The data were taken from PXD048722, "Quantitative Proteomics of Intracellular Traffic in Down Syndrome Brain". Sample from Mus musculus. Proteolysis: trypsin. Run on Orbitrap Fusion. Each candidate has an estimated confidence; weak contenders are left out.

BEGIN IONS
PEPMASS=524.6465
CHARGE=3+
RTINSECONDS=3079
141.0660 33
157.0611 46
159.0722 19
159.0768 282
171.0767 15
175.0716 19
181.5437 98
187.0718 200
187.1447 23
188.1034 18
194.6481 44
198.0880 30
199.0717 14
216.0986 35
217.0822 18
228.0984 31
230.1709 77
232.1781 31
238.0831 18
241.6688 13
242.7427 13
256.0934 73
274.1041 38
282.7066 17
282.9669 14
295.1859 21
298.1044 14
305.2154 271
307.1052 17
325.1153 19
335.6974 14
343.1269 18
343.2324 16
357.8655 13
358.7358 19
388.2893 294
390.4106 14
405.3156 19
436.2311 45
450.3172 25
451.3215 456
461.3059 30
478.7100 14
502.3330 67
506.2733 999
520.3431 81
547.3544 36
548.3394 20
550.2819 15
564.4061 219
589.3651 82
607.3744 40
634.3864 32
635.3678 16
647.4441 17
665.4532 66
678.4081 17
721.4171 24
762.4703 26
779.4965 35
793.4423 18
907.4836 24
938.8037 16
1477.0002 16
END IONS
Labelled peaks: 451.32 (y1 +K(tmtpro)); 564.41 (y2 +L); 282.71 (y2²⁺); 665.45 (y3 +T); 779.50 (y4 +N); 187.07 (b2 +DA); 274.10 (b3 +S); 793.44 (b5 +SK(tmtpro)); 907.48 (b6 +N); 647.44 (y3-H2O); 762.47 (y4-NH3); 256.09 (b3-H2O); 343.13 (b4-H2O); 159.08 (a2); 589.37 (int(SSK(tmtpro)-H2O)); 607.37 (int(SSK(tmtpro))); 634.39 (int(SK(tmtpro)N)); 678.41 (int(ASSK(tmtpro))); 721.42 (int(SSK(tmtpro)N)); 305.22 (cleaved tag)
Leading candidate: DASSK(tmtpro)NTLK(tmtpro)
Certainty: secure
Chemical formula: C55[13C]14H120N14[15N]4O22
Theoretical neutral mass: 1570.9176 Da
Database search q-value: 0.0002
Order not fixed by the main ion series: D1-A2, S4-K5